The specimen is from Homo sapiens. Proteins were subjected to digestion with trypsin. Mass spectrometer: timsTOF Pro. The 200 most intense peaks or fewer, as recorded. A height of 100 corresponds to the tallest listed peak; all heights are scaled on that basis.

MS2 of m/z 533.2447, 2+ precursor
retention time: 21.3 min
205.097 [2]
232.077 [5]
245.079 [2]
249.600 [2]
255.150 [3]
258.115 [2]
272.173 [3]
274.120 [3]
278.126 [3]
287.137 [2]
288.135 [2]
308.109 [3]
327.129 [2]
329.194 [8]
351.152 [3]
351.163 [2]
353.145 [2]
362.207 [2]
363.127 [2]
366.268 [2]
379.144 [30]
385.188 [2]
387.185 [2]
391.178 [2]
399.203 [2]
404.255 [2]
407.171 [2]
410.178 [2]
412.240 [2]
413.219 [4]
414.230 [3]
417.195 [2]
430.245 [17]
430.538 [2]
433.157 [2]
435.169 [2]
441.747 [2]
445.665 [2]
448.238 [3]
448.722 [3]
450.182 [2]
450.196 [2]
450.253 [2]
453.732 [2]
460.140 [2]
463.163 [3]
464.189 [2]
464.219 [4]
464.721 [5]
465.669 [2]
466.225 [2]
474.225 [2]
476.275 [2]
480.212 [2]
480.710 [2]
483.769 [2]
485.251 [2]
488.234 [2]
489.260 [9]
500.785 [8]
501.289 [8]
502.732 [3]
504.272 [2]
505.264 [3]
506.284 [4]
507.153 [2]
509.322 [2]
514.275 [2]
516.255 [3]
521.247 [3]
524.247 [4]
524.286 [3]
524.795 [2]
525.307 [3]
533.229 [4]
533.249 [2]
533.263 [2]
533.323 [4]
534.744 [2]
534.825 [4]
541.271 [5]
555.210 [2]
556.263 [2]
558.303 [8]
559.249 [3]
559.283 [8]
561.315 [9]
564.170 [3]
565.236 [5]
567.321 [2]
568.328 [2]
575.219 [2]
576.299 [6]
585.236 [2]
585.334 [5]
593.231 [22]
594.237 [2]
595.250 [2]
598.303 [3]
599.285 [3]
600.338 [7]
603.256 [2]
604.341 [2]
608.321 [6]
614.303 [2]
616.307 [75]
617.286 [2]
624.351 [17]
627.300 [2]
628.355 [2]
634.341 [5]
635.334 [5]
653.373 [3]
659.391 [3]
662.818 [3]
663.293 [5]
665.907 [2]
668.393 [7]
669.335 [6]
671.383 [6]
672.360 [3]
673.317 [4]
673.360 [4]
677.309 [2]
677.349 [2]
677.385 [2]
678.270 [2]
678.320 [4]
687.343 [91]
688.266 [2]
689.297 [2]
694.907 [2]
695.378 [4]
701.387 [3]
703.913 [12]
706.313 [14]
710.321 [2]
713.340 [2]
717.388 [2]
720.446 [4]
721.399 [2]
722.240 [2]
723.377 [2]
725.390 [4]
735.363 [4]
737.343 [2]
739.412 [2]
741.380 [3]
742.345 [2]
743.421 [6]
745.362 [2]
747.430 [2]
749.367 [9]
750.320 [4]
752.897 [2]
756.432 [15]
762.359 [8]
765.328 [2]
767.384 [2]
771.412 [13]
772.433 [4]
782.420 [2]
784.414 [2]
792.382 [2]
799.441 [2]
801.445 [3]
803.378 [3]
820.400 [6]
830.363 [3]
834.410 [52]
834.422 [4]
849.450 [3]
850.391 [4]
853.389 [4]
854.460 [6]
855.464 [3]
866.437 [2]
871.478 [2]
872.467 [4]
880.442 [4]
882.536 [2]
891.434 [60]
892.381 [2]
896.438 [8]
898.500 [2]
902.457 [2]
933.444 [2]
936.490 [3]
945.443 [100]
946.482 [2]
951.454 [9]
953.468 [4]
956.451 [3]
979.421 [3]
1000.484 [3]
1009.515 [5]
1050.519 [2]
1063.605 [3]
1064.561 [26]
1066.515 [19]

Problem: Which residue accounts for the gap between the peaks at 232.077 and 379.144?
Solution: That is a gap of 147.067, so it matches phenylalanine (F) (residue mass 147.068).

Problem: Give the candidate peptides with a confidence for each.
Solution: {"C(+71.04)GFAGETGPR": 0.99}

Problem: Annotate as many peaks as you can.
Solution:
687.343  y7
616.307  y6
891.434  y9
834.410  y8
379.144  b3
430.245  y4
559.283  y5
329.194  y3
669.335  y7-H2O
541.271  y5-H2O
232.077  b2
413.219  y4-NH3
599.285  y6-NH3
272.173  y2
351.152  a3
598.303  y6-H2O
450.182  b4
205.097  int GF